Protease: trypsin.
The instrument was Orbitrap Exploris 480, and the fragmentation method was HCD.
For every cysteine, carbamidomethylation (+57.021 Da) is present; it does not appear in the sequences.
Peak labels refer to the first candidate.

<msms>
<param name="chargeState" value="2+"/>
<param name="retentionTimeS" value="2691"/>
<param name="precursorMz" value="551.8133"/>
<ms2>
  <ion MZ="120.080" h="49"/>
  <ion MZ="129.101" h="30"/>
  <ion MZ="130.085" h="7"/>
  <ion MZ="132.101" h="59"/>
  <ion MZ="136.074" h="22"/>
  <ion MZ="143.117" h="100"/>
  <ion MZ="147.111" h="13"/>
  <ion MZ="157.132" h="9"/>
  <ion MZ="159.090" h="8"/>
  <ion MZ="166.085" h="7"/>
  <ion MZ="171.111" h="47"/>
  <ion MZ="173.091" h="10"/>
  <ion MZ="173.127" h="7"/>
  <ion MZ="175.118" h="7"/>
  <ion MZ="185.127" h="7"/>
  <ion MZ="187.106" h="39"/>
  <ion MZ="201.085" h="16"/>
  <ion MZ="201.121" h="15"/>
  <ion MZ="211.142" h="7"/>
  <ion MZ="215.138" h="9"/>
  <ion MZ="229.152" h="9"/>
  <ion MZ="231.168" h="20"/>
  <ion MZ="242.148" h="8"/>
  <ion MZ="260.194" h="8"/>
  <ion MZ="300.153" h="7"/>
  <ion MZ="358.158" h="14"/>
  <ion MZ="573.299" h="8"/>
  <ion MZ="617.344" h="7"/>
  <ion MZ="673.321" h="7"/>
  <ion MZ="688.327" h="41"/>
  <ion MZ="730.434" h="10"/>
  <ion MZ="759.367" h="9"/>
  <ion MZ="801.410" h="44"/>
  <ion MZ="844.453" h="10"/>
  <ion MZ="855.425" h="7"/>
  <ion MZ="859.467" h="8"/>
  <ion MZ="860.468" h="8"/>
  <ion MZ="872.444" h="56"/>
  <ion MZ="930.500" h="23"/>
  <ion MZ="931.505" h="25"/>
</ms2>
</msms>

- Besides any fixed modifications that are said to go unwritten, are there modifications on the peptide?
  The answer is no.

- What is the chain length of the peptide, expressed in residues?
  10 residues long.

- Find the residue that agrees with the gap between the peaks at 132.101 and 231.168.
  Difference 99.067, in line with valine (V) (residue mass 99.068).

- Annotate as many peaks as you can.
  y1+ 132.101 | b8+ 872.444 | b7+ 801.410 | b6+ 688.327 | y2+ 231.168 | internal-LED 358.158 | a8+ 844.453 | b5+ 573.299 | b8-NH3+ 855.425 | internal-DIA 300.153

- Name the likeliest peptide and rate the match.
  KAMLEDIAVL
Estimated confidence: high